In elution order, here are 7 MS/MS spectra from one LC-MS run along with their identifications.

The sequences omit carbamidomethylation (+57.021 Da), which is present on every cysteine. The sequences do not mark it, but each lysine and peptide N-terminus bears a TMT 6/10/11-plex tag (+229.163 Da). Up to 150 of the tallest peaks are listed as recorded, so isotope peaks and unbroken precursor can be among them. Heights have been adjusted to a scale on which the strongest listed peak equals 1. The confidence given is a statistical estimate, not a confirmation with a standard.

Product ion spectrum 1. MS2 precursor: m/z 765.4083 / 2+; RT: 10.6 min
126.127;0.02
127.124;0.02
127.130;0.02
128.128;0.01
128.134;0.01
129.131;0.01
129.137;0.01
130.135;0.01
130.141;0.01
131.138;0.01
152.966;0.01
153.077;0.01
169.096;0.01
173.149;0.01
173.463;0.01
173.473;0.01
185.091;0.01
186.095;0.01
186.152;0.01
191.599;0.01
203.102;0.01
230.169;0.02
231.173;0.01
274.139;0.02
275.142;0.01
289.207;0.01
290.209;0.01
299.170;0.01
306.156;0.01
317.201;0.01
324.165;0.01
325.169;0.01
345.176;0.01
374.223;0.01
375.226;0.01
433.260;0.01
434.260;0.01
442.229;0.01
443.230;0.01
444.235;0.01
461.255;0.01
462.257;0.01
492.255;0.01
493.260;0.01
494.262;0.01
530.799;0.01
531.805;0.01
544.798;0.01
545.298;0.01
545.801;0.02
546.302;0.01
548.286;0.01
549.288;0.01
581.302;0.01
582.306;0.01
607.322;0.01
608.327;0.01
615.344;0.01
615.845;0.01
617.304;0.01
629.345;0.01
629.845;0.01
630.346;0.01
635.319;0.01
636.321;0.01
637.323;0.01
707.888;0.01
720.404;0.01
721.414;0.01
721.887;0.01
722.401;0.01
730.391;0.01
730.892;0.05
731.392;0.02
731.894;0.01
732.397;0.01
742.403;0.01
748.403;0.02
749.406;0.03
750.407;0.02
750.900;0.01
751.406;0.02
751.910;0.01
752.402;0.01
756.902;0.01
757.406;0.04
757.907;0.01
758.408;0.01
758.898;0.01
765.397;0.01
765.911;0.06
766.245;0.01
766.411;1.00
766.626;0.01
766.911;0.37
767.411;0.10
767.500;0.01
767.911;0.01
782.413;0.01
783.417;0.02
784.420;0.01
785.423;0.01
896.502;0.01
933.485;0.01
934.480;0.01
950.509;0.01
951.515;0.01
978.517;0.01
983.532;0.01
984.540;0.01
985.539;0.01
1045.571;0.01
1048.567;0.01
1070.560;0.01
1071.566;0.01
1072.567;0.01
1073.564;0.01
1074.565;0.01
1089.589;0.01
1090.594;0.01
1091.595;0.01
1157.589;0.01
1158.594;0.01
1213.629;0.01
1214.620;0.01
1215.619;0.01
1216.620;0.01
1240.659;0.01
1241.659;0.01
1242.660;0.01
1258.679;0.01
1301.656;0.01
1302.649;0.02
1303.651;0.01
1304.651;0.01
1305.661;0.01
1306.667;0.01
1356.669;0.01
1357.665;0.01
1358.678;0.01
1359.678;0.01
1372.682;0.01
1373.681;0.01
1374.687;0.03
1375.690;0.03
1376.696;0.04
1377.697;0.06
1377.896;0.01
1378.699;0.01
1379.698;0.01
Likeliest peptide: SGSSSIPSRPAPSA
Confidence: 0.99
Also possible: -
Annotated peaks:
274.139  y3
345.176  y4
442.229  y5
782.413  y8
317.201  b1
374.223  b2
461.255  b3
548.286  b4
635.319  b5
748.403  b6
544.798  b9++
581.302  y6-NH3
617.304  b5-H2O
730.391  b6-H2O
1071.566  b9-NH3
289.207  a1
433.260  a3
607.322  a5
720.404  a6
756.902  precursor-NH3++
230.169  intact tag
126.127  tag reporter
127.124  tag reporter
127.130  tag reporter
128.128  tag reporter
128.134  tag reporter
129.131  tag reporter
129.137  tag reporter
130.135  tag reporter
130.141  tag reporter
131.138  tag reporter
231.173  intact tag isotope
275.142  y3 isotope
549.288  b4 isotope
636.321  b5 isotope
637.323  b5 2nd isotope
1072.567  b9-NH3 isotope
1073.564  b9-NH3 2nd isotope
1074.565  b9-NH3 3rd isotope

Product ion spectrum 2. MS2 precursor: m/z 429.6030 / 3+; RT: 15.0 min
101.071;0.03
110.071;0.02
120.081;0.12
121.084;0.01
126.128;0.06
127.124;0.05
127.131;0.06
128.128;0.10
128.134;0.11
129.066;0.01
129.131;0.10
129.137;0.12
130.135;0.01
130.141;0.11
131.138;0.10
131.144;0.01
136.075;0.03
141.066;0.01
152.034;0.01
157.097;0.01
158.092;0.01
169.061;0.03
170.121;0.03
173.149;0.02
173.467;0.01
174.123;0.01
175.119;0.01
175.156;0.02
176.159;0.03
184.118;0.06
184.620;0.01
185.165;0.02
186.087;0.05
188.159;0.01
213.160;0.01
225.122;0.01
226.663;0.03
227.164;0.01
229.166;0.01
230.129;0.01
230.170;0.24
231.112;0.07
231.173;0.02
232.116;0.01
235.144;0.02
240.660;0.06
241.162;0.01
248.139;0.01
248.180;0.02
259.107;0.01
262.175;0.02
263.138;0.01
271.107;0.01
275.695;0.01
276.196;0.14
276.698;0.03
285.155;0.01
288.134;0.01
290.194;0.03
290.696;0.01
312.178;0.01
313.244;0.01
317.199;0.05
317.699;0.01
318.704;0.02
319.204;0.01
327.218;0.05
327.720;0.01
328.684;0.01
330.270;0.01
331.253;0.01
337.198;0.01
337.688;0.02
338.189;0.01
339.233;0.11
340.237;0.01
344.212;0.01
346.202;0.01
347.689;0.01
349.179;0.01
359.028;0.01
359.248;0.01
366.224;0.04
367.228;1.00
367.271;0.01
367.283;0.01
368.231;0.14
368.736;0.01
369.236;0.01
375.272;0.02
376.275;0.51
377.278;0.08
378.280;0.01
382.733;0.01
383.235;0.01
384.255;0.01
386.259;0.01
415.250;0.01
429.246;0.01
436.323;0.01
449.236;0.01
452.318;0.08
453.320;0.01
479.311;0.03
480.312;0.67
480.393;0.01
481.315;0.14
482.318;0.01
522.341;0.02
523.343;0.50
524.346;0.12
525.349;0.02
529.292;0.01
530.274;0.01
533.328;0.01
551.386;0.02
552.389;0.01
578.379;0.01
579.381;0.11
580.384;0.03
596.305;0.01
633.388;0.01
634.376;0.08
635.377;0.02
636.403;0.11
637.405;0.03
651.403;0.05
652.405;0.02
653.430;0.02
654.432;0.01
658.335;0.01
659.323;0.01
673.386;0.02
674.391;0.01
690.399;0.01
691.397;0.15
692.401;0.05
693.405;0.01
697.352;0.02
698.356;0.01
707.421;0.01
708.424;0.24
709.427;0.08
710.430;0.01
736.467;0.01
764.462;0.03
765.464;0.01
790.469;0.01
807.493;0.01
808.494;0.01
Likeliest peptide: HLVGQFK
Confidence: 0.99
Also possible: -
Annotated peaks:
376.275  y1
523.343  y2
262.175  y2++
651.403  y3
708.424  y4
807.493  y5
367.228  b1
184.118  b1++
480.312  b2
240.660  b2++
579.381  b3
290.194  b3++
636.403  b4
318.704  b4++
764.462  b5
382.733  b5++
359.248  y1-NH3
633.388  y3-H2O
634.376  y3-NH3
691.397  y4-NH3
346.202  y4-NH3++
790.469  y5-NH3
339.233  a1
452.318  a2
551.386  a3
736.467  a5
157.097  internal VG
158.092  internal GQ-CO
185.165  internal LV-CO
186.087  internal GQ
213.160  internal LV
285.155  internal VGQ
101.071  immonium Q
110.071  immonium H
120.081  immonium F
230.170  intact tag
126.128  tag reporter
127.124  tag reporter
127.131  tag reporter
128.128  tag reporter
128.134  tag reporter
129.131  tag reporter
129.137  tag reporter
130.135  tag reporter
130.141  tag reporter
131.138  tag reporter
131.144  tag reporter
121.084  immonium F isotope
184.620  b1++ isotope
231.173  intact tag isotope
241.162  b2++ isotope
290.696  b3++ isotope
319.204  b4++ isotope
340.237  a1 isotope
368.231  b1 isotope
369.236  b1 2nd isotope
377.278  y1 isotope
378.280  y1 2nd isotope
383.235  b5++ isotope
453.320  a2 isotope
481.315  b2 isotope
482.318  b2 2nd isotope
524.346  y2 isotope
525.349  y2 2nd isotope
552.389  a3 isotope
580.384  b3 isotope
635.377  y3-NH3 isotope
637.405  b4 isotope
652.405  y3 isotope
692.401  y4-NH3 isotope
693.405  y4-NH3 2nd isotope
709.427  y4 isotope
710.430  y4 2nd isotope
765.464  b5 isotope
808.494  y5 isotope
Likely also present: NANEVYVTFHHR, 4+, precursor 429.72. Ions: y1 175.119, y2 312.178, b2 415.250, y3 449.236, b3 529.292, y4 596.305, b4 658.335, y5 697.352

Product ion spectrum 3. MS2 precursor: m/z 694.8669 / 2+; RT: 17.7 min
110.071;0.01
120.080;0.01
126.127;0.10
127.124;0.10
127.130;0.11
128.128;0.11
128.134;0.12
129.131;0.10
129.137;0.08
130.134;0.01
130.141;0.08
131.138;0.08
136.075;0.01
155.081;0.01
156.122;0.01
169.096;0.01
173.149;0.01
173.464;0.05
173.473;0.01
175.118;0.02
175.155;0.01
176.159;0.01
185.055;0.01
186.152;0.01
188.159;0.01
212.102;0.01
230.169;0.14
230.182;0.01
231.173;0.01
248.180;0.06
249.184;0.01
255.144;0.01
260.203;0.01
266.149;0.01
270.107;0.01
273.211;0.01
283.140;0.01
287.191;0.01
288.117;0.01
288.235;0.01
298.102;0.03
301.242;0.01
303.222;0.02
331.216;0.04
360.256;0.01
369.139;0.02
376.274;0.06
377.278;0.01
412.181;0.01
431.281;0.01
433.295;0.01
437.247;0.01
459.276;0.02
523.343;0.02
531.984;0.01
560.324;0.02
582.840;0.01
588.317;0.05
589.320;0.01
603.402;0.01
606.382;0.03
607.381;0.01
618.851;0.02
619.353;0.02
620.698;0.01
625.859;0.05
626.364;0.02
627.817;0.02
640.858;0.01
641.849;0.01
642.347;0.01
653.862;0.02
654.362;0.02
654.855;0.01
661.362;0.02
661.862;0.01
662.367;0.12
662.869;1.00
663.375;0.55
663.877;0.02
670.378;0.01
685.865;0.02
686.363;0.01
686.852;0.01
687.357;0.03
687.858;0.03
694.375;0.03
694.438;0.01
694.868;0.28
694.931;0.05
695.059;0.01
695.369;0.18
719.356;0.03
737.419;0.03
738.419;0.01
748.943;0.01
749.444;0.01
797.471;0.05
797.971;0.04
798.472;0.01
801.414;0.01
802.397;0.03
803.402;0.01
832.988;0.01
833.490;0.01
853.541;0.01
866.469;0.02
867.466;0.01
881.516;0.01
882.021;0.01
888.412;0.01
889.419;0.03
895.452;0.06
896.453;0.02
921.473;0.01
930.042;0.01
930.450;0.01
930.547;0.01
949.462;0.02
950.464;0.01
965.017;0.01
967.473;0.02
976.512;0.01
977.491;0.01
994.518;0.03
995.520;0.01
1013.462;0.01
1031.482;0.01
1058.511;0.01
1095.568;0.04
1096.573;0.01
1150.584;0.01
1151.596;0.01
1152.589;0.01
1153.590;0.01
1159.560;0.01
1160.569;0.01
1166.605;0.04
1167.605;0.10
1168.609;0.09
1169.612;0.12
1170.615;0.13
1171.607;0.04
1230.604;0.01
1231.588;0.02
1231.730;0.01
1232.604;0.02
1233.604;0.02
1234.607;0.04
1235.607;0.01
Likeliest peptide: TQEMM[+15.9949]FK
Confidence: 0.85
Also possible: TQEM[+15.9949]MFK (0.05)
Localization is not certain.
Annotated peaks, assuming the first:
376.274  y1
523.343  y2
670.378  y3
801.414  y4
1058.511  y6
331.216  b1
459.276  b2
588.317  b3
719.356  b4
1013.462  b6
606.382  y3-CH4SO
737.419  y4-CH4SO
994.518  y6-CH4SO
802.397  b5-CH4SO
949.462  b6-CH4SO
303.222  a1
431.281  a2
560.324  a3
662.869  precursor-CH4SO++
685.865  precursor-H2O++
694.868  precursor++
120.080  immonium F
230.169  intact tag
126.127  tag reporter
127.124  tag reporter
127.130  tag reporter
128.128  tag reporter
128.134  tag reporter
129.131  tag reporter
129.137  tag reporter
130.134  tag reporter
130.141  tag reporter
131.138  tag reporter
231.173  intact tag isotope
377.278  y1 isotope
589.320  b3 isotope
607.381  y3-CH4SO isotope
663.375  precursor-CH4SO++ isotope
663.877  precursor-CH4SO++ 2nd isotope
686.363  precursor-H2O++ isotope
695.369  precursor++ isotope
738.419  y4-CH4SO isotope
803.402  b5-CH4SO isotope
950.464  b6-CH4SO isotope
995.520  y6-CH4SO isotope

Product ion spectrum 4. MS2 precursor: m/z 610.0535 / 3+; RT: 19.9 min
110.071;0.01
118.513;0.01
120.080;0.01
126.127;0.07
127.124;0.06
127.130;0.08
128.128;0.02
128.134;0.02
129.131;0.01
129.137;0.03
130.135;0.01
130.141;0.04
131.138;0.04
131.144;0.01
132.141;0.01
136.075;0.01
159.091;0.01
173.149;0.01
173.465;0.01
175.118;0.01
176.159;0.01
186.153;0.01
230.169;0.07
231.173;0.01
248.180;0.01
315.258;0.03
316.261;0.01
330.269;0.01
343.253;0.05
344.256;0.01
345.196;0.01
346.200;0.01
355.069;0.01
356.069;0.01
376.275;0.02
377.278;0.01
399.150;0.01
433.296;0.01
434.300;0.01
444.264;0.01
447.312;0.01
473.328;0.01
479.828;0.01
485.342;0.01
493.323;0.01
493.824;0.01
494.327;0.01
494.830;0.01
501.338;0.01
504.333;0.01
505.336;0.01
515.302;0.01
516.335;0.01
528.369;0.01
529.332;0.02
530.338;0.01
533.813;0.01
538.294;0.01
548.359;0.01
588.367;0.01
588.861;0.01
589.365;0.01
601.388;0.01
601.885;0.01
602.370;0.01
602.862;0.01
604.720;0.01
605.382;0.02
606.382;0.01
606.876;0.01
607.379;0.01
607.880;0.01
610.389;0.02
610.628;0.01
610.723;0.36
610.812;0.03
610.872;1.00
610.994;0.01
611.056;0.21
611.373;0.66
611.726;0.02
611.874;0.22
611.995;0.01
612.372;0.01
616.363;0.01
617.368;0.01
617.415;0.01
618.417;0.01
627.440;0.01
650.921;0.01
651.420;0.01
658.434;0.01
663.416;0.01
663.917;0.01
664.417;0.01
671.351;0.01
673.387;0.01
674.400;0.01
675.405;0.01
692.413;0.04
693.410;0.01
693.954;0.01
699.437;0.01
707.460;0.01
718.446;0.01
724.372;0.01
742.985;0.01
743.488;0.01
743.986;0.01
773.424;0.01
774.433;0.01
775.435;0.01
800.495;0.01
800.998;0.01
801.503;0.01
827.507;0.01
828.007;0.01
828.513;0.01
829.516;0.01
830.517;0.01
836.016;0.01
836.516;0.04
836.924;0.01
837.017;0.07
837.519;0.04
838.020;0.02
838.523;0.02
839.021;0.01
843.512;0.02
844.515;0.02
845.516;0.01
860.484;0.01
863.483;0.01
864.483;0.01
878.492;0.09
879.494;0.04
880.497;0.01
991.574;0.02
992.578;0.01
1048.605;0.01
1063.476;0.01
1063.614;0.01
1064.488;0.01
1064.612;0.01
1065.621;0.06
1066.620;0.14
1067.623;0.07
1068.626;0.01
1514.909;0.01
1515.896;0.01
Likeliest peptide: DVALKPELAGK
Confidence: 0.90
Also possible: -
Annotated peaks:
376.275  y1
433.296  y2
504.333  y3
617.415  y4
843.512  y6
345.196  b1
444.264  b2
515.302  b3
493.323  b5++
230.169  intact tag
126.127  tag reporter
127.124  tag reporter
127.130  tag reporter
128.128  tag reporter
128.134  tag reporter
129.131  tag reporter
129.137  tag reporter
130.135  tag reporter
130.141  tag reporter
131.138  tag reporter
131.144  tag reporter
132.141  tag reporter isotope
231.173  intact tag isotope
346.200  b1 isotope
377.278  y1 isotope
434.300  y2 isotope
Likely also present: IWSGTAK, 2+, precursor 610.87. Ions: y2 447.312, b2 529.332, y3 548.359, y4 605.382, b3 616.363, b4 673.387, y5 692.413, b5 774.433, y6 878.492

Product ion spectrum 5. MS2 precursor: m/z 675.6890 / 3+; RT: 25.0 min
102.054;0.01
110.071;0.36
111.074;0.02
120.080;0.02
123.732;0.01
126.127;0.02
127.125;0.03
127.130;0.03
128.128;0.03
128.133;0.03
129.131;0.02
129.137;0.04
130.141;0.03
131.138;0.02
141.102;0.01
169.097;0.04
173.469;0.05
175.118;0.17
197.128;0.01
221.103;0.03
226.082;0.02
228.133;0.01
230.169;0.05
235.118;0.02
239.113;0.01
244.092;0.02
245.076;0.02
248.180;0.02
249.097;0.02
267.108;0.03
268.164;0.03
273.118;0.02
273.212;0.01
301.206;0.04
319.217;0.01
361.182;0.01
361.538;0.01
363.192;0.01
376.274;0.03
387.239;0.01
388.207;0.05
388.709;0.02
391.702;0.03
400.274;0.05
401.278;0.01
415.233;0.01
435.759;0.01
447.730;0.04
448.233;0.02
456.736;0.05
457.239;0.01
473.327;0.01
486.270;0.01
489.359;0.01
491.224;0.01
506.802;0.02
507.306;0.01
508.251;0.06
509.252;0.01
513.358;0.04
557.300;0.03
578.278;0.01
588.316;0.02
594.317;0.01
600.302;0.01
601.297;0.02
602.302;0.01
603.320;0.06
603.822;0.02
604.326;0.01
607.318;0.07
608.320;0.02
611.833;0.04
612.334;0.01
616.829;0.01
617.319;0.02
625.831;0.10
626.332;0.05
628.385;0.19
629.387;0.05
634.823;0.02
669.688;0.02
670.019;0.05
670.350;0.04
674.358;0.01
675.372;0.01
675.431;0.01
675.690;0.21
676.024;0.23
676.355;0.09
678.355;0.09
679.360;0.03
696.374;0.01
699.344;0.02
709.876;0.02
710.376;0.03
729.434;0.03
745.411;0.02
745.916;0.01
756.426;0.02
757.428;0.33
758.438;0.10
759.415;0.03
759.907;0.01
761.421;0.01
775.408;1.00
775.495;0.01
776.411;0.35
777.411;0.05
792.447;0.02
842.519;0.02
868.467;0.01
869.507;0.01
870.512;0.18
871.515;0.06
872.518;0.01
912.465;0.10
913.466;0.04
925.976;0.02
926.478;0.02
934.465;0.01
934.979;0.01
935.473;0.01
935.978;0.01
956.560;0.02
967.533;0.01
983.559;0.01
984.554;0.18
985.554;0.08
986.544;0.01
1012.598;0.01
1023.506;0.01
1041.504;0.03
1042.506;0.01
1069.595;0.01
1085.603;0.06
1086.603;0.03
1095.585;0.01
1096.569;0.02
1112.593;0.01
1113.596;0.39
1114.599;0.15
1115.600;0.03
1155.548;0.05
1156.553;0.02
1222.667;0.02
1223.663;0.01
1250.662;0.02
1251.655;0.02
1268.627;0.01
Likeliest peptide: AVLDELNEHPAVFADR
Confidence: 0.99
Also possible: -
Annotated peaks:
175.118  y1
361.182  y3
508.251  y4
607.318  y5
678.355  y6
775.408  y7
388.207  y7++
912.465  y8
456.736  y8++
1041.504  y9
1155.548  y10
578.278  y10++
1268.627  y11
634.823  y11++
699.344  y12++
301.206  b1
400.274  b2
513.358  b3
628.385  b4
757.428  b5
870.512  b6
984.554  b7
1113.596  b8
1250.662  b9
625.831  b9++
709.876  b11++
759.415  b12++
868.467  b14++
925.976  b15++
273.118  y2-NH3
491.224  y4-NH3
447.730  y8-H2O++
1023.506  y9-H2O
967.533  b7-NH3
1095.585  b8-H2O
1096.569  b8-NH3
616.829  b9-H2O++
617.319  b9-NH3++
273.212  a1
729.434  a5
842.519  a6
956.560  a7
1085.603  a8
1222.667  a9
669.688  precursor-H2O+++
670.019  precursor-NH3+++
675.690  precursor+++
141.102  internal PA-CO
169.097  internal PA
226.082  internal NE-H2O
228.133  internal LN
235.118  internal HP
239.113  internal EH-CO
244.092  internal NE
245.076  internal DE
249.097  internal EH-H2O
267.108  internal EH
268.164  internal PAV
415.233  internal PAVF
486.270  internal PAVFA
601.297  internal PAVFAD
102.054  immonium E
110.071  immonium H
120.080  immonium F
230.169  intact tag
126.127  tag reporter
127.125  tag reporter
127.130  tag reporter
128.128  tag reporter
128.133  tag reporter
129.131  tag reporter
129.137  tag reporter
130.141  tag reporter
131.138  tag reporter
111.074  immonium H isotope
388.709  y7++ isotope
401.278  b2 isotope
448.233  y8-H2O++ isotope
457.239  y8++ isotope
509.252  y4 isotope
602.302  internal PAVFAD isotope
608.320  y5 isotope
626.332  b9++ isotope
629.387  b4 isotope
670.350  precursor-NH3+++ isotope
676.024  precursor+++ isotope
676.355  precursor+++ 2nd isotope
679.360  y6 isotope
710.376  b11++ isotope
758.438  b5 isotope
776.411  y7 isotope
777.411  y7 2nd isotope
871.515  b6 isotope
872.518  b6 2nd isotope
913.466  y8 isotope
926.478  b15++ isotope
985.554  b7 isotope
1042.506  y9 isotope
1086.603  a8 isotope
1114.599  b8 isotope
1115.600  b8 2nd isotope
1156.553  y10 isotope
1223.663  a9 isotope
1251.655  b9 isotope

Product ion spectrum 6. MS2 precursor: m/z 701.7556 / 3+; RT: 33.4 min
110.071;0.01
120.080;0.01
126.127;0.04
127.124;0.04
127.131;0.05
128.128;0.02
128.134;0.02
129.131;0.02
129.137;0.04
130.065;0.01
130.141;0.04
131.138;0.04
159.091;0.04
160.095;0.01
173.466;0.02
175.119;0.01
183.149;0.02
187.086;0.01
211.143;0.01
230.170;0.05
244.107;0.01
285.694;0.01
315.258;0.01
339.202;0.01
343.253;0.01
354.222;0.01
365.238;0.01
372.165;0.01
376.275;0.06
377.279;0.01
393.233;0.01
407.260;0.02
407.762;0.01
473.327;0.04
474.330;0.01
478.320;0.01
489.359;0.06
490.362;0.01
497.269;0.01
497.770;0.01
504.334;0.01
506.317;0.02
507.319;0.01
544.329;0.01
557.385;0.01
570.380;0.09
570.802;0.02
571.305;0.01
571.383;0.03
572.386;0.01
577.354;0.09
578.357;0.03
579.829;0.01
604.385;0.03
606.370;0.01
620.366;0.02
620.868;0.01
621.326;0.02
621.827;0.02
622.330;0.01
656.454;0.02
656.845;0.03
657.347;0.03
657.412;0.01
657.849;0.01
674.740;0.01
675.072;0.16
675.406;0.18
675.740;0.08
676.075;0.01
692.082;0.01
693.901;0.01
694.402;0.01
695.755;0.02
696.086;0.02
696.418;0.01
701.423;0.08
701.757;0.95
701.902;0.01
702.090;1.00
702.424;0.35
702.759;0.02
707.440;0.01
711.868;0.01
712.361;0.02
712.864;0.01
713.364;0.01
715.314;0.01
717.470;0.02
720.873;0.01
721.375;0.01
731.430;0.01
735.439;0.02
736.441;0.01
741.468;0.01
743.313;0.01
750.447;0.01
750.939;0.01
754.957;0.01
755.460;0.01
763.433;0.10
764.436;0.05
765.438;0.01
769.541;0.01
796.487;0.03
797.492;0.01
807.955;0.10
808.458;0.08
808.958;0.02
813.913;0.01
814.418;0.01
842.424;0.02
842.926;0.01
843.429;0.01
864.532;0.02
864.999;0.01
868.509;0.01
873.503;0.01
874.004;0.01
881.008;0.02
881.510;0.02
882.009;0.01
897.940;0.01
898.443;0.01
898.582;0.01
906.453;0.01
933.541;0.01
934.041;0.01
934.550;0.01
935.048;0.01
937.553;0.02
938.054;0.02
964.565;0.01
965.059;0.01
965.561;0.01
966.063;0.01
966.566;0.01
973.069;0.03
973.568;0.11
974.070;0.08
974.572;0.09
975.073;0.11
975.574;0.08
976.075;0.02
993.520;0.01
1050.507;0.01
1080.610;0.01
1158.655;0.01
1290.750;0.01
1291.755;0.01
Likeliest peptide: LSNLRPLSEFLDLK
Confidence: 0.99
Also possible: -
Annotated peaks:
376.275  y1
489.359  y2
604.385  y3
717.470  y4
864.532  y5
1080.610  y7
1290.750  y9
881.008  y13++
343.253  b1
544.329  b3
657.412  b4
407.260  b5++
620.366  b9++
693.901  b10++
750.447  b11++
807.955  b12++
796.487  b5-NH3
315.258  a1
695.755  precursor-H2O+++
701.757  precursor+++
120.080  immonium F
230.170  intact tag
126.127  tag reporter
127.124  tag reporter
127.131  tag reporter
128.128  tag reporter
128.134  tag reporter
129.131  tag reporter
129.137  tag reporter
130.141  tag reporter
131.138  tag reporter
377.279  y1 isotope
407.762  b5++ isotope
490.362  y2 isotope
620.868  b9++ isotope
694.402  b10++ isotope
696.086  precursor-H2O+++ isotope
696.418  precursor-H2O+++ 2nd isotope
702.090  precursor+++ isotope
702.424  precursor+++ 2nd isotope
702.759  precursor+++ 3rd isotope
797.492  b5-NH3 isotope
808.458  b12++ isotope
808.958  b12++ 2nd isotope
881.510  y13++ isotope
882.009  y13++ 2nd isotope
1291.755  y9 isotope

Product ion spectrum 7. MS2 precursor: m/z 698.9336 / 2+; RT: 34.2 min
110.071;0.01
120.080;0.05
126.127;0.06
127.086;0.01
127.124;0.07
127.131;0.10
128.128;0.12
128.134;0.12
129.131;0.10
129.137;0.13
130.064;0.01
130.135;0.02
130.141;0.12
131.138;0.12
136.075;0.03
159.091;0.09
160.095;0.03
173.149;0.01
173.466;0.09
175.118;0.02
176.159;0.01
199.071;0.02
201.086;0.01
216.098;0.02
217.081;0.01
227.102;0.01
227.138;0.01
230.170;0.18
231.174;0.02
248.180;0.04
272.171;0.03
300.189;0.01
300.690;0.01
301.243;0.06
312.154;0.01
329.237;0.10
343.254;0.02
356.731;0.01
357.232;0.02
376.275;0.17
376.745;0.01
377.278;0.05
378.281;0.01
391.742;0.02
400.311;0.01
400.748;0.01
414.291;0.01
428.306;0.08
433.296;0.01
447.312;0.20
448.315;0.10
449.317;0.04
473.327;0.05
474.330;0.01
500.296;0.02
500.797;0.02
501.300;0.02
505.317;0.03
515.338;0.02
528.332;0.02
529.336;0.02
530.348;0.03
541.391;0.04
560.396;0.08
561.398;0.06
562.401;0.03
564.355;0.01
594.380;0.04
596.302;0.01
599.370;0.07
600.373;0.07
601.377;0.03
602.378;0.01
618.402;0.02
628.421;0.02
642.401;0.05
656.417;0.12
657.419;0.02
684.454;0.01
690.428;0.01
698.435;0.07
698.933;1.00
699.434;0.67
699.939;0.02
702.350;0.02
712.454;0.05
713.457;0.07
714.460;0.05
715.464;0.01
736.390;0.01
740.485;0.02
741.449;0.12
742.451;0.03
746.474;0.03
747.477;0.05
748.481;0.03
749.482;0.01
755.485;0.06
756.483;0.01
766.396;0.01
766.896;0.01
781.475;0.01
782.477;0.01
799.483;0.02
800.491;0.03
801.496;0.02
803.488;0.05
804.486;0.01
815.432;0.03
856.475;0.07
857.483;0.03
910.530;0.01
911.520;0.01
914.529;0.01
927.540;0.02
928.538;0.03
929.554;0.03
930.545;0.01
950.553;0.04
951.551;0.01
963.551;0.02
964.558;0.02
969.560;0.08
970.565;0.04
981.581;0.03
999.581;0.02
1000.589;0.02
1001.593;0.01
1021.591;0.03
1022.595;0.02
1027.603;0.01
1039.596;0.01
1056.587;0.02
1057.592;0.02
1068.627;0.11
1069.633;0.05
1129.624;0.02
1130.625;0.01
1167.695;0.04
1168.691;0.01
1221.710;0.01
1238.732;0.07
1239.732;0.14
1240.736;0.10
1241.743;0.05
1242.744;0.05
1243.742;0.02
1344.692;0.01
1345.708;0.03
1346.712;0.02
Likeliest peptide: VVLDFFAK
Confidence: 0.99
Also possible: -
Annotated peaks:
376.275  y1
447.312  y2
594.380  y3
741.449  y4
856.475  y5
969.560  y6
1068.627  y7
329.237  b1
428.306  b2
541.391  b3
656.417  b4
803.488  b5
950.553  b6
1021.591  b7
301.243  a1
400.311  a2
628.421  a4
698.933  precursor++
120.080  immonium F
230.170  intact tag
126.127  tag reporter
127.124  tag reporter
127.131  tag reporter
128.128  tag reporter
128.134  tag reporter
129.131  tag reporter
129.137  tag reporter
130.135  tag reporter
130.141  tag reporter
131.138  tag reporter
231.174  intact tag isotope
377.278  y1 isotope
378.281  y1 2nd isotope
448.315  y2 isotope
449.317  y2 2nd isotope
657.419  b4 isotope
699.434  precursor++ isotope
699.939  precursor++ 2nd isotope
742.451  y4 isotope
804.486  b5 isotope
857.483  y5 isotope
951.551  b6 isotope
970.565  y6 isotope
1022.595  b7 isotope
1069.633  y7 isotope

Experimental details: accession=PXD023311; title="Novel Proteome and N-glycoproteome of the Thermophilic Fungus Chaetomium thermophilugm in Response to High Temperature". Sample species: Thermochaetoides thermophila. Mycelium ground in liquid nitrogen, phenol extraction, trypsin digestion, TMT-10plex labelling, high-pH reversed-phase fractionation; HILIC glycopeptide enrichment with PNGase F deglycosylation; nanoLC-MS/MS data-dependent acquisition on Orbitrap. Conditions of this sample: strain: CGMCC 3.17990; material: mycelium; medium: CCM medium; time: 3 days growth; temperature: 30, 50 and 55 °C mixed in one TMT set; fraction: 8. The proteins had been digested by trypsin. MS instrument: Q Exactive Plus | fragmentation: HCD.